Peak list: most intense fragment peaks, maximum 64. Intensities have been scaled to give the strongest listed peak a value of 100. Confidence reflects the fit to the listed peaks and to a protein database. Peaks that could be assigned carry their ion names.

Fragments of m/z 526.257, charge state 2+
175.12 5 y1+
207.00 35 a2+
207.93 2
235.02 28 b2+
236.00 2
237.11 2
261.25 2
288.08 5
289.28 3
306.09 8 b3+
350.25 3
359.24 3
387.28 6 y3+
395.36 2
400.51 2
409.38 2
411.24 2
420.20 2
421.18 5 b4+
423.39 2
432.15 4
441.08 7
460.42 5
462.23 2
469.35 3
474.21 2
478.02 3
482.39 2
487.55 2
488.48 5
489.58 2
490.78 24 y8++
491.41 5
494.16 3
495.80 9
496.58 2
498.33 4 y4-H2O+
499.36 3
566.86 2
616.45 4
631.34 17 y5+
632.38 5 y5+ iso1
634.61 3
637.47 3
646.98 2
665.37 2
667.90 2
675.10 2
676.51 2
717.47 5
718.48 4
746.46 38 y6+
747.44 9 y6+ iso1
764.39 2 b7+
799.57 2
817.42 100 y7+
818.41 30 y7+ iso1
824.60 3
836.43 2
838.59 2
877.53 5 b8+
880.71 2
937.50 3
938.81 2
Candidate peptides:
  AYADDEVIR	firm
Calculated monoisotopic mass: 1050.4982 Da | Share of listed intensity explained: 69% | Protein: Annexin (LOC123150077, A0A3B6RFJ8)

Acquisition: Species in the dataset: Triticum aestivum and [Pennisetum] glaucum subsp. monodii. SDS/phenol protein extraction, SDS-PAGE pre-fractionation, in-gel trypsin digestion; 1 µg peptides on EASY-Spray C18 50 cm column, 90 min gradient, nESI-MS/MS on LTQ Orbitrap Elite, top-20 CID data-dependent acquisition; NSAF label-free quantification. Sample conditions: extract: total protein, SDS-PAGE pre-fractionated, in-gel tryptic digest. Proteins were digested with trypsin. The peptide ions were fragmented by CID; the mass spectrometer was LTQ Orbitrap Elite. The fragment scans are low resolution (about ±0.5 m/z).